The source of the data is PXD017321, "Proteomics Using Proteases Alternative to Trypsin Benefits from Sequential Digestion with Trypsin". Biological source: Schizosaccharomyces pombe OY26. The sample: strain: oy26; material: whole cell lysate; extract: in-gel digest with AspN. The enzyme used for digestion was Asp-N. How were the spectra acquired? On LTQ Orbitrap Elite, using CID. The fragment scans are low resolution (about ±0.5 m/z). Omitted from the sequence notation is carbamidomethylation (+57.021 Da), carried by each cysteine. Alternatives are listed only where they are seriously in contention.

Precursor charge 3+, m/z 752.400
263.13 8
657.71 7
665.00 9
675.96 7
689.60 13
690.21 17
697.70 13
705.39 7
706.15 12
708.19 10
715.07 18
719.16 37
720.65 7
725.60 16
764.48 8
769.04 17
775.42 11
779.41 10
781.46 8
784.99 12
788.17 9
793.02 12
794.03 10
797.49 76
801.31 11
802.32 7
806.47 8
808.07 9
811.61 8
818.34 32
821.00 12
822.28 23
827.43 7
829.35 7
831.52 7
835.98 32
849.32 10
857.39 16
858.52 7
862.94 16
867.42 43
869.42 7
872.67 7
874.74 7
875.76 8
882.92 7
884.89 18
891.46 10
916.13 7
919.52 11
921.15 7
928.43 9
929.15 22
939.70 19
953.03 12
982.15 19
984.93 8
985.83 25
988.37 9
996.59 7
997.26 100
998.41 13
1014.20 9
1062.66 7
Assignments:
* 263.13 = y2
* 806.47 = y7
* 919.52 = y8
* 882.92 = y15(2+)
* 1014.20 = y17(2+)
* 725.60 = b12(2+)
* 775.42 = b13(2+)
* 939.70 = b16(2+)
* 997.26 = b17(2+)
* 697.70 = b18(3+)
* 705.39 = a6
* 818.34 = y14(2+) or b14(2+)
Putative peptide: DLYVELSKKYPIVSIEDPF
Confidence: 99%
Also possible: n/a
Modifications: none
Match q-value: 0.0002
Observed mass: 2254.178 Da